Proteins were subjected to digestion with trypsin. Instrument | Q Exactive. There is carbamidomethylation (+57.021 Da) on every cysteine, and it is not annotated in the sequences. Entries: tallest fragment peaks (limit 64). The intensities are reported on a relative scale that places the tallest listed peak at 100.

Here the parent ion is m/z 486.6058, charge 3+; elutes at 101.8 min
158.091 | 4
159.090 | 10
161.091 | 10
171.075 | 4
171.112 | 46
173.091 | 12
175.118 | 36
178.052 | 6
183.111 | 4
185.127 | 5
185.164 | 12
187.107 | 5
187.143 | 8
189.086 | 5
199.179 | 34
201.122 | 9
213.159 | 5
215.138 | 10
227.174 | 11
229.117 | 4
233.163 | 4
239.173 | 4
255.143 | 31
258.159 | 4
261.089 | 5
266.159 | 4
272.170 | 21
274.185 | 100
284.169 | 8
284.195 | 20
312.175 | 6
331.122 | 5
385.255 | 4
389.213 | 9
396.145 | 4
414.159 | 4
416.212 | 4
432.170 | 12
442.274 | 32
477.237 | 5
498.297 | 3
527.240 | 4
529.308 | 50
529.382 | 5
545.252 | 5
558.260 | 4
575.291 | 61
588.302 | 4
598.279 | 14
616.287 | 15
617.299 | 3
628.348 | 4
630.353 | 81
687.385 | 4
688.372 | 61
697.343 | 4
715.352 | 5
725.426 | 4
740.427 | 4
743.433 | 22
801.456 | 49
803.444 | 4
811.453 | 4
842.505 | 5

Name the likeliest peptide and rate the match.
TAGSDIAVITSGIPR
Confidence: 90%

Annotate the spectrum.
158.09 y1-17, 173.09 b2, 175.12 y1, 255.14 y2-17, 272.17 y2, 284.20 internal IAV, 331.12 internal AGSD, 385.26 y3, 414.16 b5-18, 432.17 b5, 442.27 y4, 527.24 b6-18, 529.31 y5, 545.25 b6, 598.28 b7-18, 616.29 b7, 630.35 y6, 697.34 b8-18, 715.35 b8, 725.43 y7-18, 743.43 y7, 842.51 y8